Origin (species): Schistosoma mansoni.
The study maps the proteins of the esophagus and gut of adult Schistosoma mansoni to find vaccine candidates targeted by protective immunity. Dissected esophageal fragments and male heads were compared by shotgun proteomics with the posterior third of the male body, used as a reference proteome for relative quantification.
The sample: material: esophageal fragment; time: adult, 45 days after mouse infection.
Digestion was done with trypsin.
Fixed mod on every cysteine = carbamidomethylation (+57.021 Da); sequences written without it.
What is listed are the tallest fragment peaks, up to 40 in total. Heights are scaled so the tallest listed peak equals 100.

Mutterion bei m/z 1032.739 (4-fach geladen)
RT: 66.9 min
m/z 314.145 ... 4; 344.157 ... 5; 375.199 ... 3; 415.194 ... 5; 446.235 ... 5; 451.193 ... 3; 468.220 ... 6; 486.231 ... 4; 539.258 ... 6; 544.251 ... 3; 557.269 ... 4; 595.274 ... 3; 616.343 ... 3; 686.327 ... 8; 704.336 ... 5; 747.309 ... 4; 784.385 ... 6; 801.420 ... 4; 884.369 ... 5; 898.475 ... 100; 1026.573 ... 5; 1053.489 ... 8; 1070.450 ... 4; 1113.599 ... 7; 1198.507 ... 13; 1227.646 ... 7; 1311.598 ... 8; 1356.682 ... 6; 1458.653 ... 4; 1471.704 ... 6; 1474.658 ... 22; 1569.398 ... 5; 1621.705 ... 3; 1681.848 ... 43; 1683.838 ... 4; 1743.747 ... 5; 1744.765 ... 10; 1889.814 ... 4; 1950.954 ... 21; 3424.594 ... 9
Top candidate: AATGGQAFPQCVFDHWQIYPGDPLDENSKPGQAVAEAR (90%)
PTMs: only the fixed ones
Monoisotopic mass: 4126.9232 Da
Share of listed intensity explained: 70%
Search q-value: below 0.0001
Protein's organism: Schistosoma mansoni
Precursor neutral mass: 4126.927 Da
Stretches of unproven order: A1-Q6, P9-Y19, P20-D22, P23-L24, G31-Q32, A33-V34, E36-R38
Peaks accounted for: y9 898.475; y16 1681.848; y19 1950.954; y30 3424.594; b8-H2O 686.327; y11 1113.599; y12 1227.646; y13 1356.682; b7-H2O 539.258; b6-H2O 468.220; y14 1471.704; int TGGQ 344.157; y10 1026.573; b8 704.336; y4 446.235; b7 557.269; int GGQA 314.145; y8 801.420; b6 486.231; int PQCVFD 747.309; y3 375.199; y6 616.343; int PGDPLD 595.274